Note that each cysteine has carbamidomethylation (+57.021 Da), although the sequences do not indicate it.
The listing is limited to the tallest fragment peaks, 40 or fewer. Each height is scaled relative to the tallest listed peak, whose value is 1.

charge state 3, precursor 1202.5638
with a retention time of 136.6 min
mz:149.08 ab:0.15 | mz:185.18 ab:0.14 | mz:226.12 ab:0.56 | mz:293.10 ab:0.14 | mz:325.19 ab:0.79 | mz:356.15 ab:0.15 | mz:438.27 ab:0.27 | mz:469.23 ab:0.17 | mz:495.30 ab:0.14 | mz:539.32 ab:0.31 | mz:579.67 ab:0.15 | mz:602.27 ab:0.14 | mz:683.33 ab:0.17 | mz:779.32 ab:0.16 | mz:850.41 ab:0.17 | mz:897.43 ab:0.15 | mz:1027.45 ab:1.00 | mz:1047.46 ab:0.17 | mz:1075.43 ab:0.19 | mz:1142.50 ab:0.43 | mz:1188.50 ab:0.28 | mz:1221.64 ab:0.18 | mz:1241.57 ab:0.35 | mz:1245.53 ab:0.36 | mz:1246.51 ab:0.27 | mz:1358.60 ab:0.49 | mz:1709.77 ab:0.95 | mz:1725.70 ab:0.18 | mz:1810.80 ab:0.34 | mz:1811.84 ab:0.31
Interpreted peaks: {"602.27": "y5+", "1027.45": "y9+", "1142.50": "y10+", "1709.77": "y15+", "1810.80": "y16+", "1075.43": "b9+", "1188.50": "b10+", "1245.53": "b11+", "1358.60": "b12+", "226.12": "internal PQ", "325.19": "internal PQV", "356.15": "internal PEE", "438.27": "internal IPQV", "683.33": "internal PEEIVD"}
Top hit: EAMQQADDWLGIPQVITPEEIVDPNVDEHSVM
Match confidence: good, 90%
Modified residues: none | Chemical formula: C156H241N39O55S2 | Precursor error: -0.2 ppm | Share of listed intensity explained: 66% | Backbone bonds with an ion: 9 of 31 | Protein's organism: Homo sapiens | Precursor neutral mass: 3604.670 Da | Termini: one end was not made by the enzyme | Stretches of unproven order: E1-W9, P13-I16, P18-V22, P24-D27, E28-M32

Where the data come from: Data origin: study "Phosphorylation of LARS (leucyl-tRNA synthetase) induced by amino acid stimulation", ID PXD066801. This one is from Homo sapiens. Conditions of this sample: strain: HEK293T; material: cells; genotype: overexpression of FLAG-tagged LARS; extract: anti-FLAG affinity purification, in-gel digest of LARS band. The proteins had been digested by trypsin. Instrument: Orbitrap Eclipse.